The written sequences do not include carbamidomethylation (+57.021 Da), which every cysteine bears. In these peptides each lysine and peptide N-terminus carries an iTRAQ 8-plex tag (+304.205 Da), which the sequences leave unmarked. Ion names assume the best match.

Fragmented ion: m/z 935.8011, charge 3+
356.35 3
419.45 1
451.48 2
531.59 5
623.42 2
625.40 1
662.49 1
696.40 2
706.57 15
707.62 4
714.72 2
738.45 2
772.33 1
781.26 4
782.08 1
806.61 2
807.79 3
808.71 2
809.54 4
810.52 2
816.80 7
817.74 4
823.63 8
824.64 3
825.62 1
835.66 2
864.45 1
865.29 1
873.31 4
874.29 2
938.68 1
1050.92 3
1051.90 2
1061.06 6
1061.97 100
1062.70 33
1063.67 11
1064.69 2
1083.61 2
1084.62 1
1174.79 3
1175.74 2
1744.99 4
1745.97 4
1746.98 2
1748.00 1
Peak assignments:
y1+ +K: 451.48
y4+ +PSA: 706.57
y5+ +E: 835.66
y7++ +PE: 531.59
y8+ +L: 1174.79
b1+ +N: 419.45
b3+ +GM(ox): 623.42
b5+ +TV: 823.63
b12++: 781.26
b13++ +A: 816.80
b14+ +L: 1744.99
b14++: 873.31
b17++ +PEE: 1050.92
y4+ iso1: 707.62
b5+ iso1: 824.64
y8+ iso1: 1175.74
b14+ iso1: 1745.97
Peptide: NGM(ox)TVLM(diox)MGSADALPEEPSAK
ID confidence: 15%
Next best: NGM(ox)TVLMM(diox)GSADALPEEPSAK (15%); another sequence or form (70%)
Observed mass: 2804.381 Da

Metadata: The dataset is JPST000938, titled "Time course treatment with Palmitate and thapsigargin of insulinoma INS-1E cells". Material from Rattus rattus was analysed. Conditions of this sample: material: INS-1E insulinoma cells; strain: INS-1E. Digestion enzyme: trypsin. The spectra come from LTQ Orbitrap Velos, and fragmentation was by CID. Fragment masses are of low resolution, good to about 0.5 m/z.